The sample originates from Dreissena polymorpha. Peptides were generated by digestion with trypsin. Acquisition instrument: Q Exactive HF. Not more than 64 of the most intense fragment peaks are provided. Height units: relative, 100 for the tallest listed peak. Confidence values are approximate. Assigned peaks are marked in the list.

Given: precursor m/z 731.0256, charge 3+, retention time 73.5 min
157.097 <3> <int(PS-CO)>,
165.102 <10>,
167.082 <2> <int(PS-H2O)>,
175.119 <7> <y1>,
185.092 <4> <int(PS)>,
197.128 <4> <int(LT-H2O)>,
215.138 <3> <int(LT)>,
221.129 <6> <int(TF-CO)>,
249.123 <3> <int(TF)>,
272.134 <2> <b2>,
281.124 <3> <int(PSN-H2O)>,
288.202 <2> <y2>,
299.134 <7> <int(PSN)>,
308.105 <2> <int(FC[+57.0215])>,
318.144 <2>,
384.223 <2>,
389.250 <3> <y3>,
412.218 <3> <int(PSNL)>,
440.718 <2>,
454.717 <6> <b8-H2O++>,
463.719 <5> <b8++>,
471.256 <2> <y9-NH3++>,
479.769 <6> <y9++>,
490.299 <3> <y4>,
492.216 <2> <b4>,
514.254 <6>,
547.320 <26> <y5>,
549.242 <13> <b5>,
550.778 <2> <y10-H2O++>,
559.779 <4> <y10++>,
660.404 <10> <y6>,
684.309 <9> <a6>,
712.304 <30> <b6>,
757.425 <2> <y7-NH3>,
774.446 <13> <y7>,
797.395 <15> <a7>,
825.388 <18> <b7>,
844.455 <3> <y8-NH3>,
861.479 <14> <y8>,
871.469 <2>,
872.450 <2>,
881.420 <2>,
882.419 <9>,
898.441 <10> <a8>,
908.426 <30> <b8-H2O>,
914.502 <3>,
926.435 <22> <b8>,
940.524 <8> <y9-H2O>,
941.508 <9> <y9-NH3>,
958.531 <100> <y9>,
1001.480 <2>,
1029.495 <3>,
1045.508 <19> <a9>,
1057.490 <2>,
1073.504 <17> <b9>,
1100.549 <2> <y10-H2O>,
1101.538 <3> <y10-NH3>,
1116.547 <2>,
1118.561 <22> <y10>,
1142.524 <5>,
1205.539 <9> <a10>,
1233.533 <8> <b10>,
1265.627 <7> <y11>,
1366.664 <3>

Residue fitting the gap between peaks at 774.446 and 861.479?
Gap: 87.033 | Match: serine (S) | Residue mass: 87.032

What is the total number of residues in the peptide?
A total of 19 residues.

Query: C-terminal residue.
Arginine, symbol R.

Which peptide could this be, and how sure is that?
RDGYGYLTFC[+57.0215]PSNLGTTLR
Probability: 0.99
Other candidates: -